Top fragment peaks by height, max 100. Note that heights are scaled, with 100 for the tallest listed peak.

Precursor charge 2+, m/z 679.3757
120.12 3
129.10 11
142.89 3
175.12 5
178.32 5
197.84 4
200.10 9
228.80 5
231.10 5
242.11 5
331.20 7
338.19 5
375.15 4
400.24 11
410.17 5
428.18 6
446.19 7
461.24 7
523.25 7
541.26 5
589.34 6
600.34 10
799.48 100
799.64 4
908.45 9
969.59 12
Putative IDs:
- ASTEGIPIKGTQR (prob. 99%)
Modified residues: none; Elemental formula: C57H100N18O20; Theoretical neutral mass: 1356.7361 Da; Matched intensity: 71%; Observed mass: 1356.737 Da
Matched peaks: 175.12 [y1]; 461.24 [y4]; 589.34 [y5]; 799.48 [y7]; 400.24 [y7(2+)]; 969.59 [y9]; 600.34 [y11(2+)]; 446.19 [b5]; 242.11 [b3-H2O]; 428.18 [b5-H2O]; 541.26 [b6-H2O]; 231.10 [int TE]; 375.15 [int STEG]

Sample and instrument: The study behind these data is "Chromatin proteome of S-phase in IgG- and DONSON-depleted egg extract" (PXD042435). The sample was obtained from Xenopus laevis. Recorded for this sample: material: egg extract replicating chromatin; fraction: band 04. The proteins had been digested by trypsin. Recorded on Orbitrap Fusion Lumos.